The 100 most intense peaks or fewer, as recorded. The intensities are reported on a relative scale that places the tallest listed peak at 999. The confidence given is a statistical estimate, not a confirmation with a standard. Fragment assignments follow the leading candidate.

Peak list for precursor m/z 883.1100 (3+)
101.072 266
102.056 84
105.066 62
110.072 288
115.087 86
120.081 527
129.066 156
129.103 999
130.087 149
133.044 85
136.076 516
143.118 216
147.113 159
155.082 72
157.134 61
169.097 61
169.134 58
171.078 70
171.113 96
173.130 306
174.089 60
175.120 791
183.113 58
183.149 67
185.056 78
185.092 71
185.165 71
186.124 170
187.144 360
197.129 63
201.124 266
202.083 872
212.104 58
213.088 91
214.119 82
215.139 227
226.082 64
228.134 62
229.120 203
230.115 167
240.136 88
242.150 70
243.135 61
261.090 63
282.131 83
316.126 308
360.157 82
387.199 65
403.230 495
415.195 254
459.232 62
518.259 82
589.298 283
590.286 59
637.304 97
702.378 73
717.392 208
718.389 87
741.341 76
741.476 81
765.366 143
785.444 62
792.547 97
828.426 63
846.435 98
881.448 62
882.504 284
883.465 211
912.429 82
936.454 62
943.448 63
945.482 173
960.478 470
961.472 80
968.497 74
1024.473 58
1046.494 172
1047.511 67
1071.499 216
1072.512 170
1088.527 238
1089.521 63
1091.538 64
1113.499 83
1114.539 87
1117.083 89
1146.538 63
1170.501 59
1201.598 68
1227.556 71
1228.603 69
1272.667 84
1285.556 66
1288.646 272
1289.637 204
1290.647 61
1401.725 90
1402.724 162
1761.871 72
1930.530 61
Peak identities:
| m/z | ion |
|---|---|
| 175.120 | y1 |
| 403.230 | y3 |
| 518.259 | y4 |
| 589.298 | y5 |
| 717.392 | y6 |
| 846.435 | y7 |
| 960.478 | y8 |
| 1402.724 | y12 |
| 1761.871 | y15 |
| 881.448 | y15(2+) |
| 945.482 | y16(2+) |
| 1117.083 | y19(2+) |
| 202.083 | b2 |
| 316.126 | b3 |
| 415.195 | b4 |
| 1146.538 | b10 |
| 828.426 | y7-18 |
| 943.448 | y8-17 |
| 1071.499 | y9-18 |
| 185.056 | b2-17 |
| 741.341 | b7-17 |
| 1228.603 | b11-17 |
| 1114.539 | b20-17(2+) |
| 174.089 | a2 |
| 387.199 | a4 |
| 360.157 | int(MEV) |
| 102.056 | immonium E |
| 1072.512 | y9-18+i |
Sequence: NSNVETLKMEVISLQ(+0.98)NEKADLDR (95%)
PTMs: deamidation on Q15
Formula: C110H187N31O42S
Backbone bonds with an ion: 14 of 22
Protein match: DNA repair protein RAD50 (RAD50, Q92878)
Protein positions: 494-516
Protein's organism: Homo sapiens
Measured neutral mass: 2646.308 Da
Stretches of unproven order: N1-S2, E5-L7, M9-E10, I12-Q15, L21-D22

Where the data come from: Organism: Homo sapiens. Experimental condition: material: peripheral blood mononuclear cells; treatment: inflammatory stimulation plus dexamethasone; extract: nuclear proteins; method: Q Exactive LC-MS/MS. The protease used was trypsin. Fragmentation mode: HCD.